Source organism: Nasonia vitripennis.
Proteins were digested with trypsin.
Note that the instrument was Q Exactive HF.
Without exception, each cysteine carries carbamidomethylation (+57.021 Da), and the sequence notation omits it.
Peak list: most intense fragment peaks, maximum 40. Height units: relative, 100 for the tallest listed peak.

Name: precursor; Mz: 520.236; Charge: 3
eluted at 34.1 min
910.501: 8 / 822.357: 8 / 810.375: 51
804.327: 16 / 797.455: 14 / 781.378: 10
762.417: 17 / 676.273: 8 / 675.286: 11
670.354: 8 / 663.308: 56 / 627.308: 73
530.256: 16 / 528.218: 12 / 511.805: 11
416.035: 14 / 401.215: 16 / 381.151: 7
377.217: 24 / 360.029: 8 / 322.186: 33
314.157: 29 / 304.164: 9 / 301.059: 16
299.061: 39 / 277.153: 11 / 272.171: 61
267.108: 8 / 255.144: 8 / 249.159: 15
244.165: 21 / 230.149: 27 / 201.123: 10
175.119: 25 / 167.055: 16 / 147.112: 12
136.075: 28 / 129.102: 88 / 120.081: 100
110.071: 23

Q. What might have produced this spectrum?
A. FNEHFEQPEEPR (99%)

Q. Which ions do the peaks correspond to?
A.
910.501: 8 [?] / 822.357: 8 [?] / 810.375: 51 [?]
804.327: 16 [b6] / 797.455: 14 [?] / 781.378: 10 [?]
762.417: 17 [?] / 676.273: 8 [?] / 675.286: 11 [b5]
670.354: 8 [?] / 663.308: 56 [?] / 627.308: 73 [y5]
530.256: 16 [y4] / 528.218: 12 [b4] / 511.805: 11 [?]
416.035: 14 [?] / 401.215: 16 [y3] / 381.151: 7 [internal NEH]
377.217: 24 [?] / 360.029: 8 [?] / 322.186: 33 [?]
314.157: 29 [y5^2+] / 304.164: 9 [?] / 301.059: 16 [?]
299.061: 39 [?] / 277.153: 11 [?] / 272.171: 61 [y2]
267.108: 8 [internal EH] / 255.144: 8 [y2-NH3] / 249.159: 15 [?]
244.165: 21 [?] / 230.149: 27 [?] / 201.123: 10 [?]
175.119: 25 [y1] / 167.055: 16 [?] / 147.112: 12 [?]
136.075: 28 [?] / 129.102: 88 [?] / 120.081: 100 [F immonium]
110.071: 23 [H immonium]

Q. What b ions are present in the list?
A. b4, b5 and b6.

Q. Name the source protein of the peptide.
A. PPM-type phosphatase domain-containing protein (A0A7M7G8C3), residues 743 to 754.